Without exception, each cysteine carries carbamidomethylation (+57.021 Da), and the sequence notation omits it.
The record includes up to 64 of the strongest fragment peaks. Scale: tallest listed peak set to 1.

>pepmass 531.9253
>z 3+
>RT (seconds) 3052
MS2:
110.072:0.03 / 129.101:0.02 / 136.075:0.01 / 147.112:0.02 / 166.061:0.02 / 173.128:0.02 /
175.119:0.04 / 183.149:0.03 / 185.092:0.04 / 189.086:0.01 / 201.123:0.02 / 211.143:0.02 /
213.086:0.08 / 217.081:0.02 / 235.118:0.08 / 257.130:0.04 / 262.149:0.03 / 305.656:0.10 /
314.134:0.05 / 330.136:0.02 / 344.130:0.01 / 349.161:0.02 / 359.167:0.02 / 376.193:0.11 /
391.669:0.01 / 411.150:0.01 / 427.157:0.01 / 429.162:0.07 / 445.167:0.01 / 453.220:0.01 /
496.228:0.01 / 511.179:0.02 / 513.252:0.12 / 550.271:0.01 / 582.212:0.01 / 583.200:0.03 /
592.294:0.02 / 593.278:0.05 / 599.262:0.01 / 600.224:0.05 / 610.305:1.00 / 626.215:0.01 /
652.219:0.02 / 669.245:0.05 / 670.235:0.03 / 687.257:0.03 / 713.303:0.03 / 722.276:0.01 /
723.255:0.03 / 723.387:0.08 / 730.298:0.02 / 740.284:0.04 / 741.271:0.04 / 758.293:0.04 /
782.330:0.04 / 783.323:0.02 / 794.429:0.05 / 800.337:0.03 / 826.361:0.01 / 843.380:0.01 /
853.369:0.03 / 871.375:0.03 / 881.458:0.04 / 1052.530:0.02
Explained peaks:
  175.119 y1
  262.149 y2
  376.193 y3
  513.252 y4
  257.130 y4++
  610.305 y5
  305.656 y5++
  723.387 y6
  794.429 y7
  881.458 y8
  1052.530 y10
  211.143 b2
  599.262 b6
  713.303 b7
  800.337 b8
  871.375 b9
  359.167 y3-NH3
  496.228 y4-NH3
  592.294 y5-H2O
  593.278 y5-NH3
  782.330 b8-H2O
  783.323 b8-NH3
  853.369 b9-H2O
  183.149 a2
  843.380 a9
  185.092 internal PD-CO
  189.086 internal DT-CO
  213.086 internal PD
  217.081 internal DT
  235.118 internal PH
  314.134 internal PDT
  349.161 internal PHN
  429.162 internal PDTD
  600.224 internal PDTDGN
  110.072 immonium H
Potential peptides:
- IPDTDGNSAIPHNSR (0.99)
Molecular formula: C65H104N22O25
Bonds covered: 11 of 14
Neutral mass: 1592.754 Da

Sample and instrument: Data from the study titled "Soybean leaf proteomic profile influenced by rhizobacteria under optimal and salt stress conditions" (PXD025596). The sample originates from Glycine max. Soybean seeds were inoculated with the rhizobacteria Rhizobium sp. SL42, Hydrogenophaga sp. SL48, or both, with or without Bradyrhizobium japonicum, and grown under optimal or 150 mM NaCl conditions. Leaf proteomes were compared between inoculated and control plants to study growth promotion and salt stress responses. Leaf protein extracted with a plant total protein kit after methanol/acetone washes, tryptic digestion, shotgun LC-MS/MS on Orbitrap, Mascot search against soybean RefSeq. Recorded for this sample: material: leaf; setting: growth chamber, vermiculite; time: 28 days after planting. The peptides result from digestion with trypsin. For these measurements the instrument was Q Exactive HF.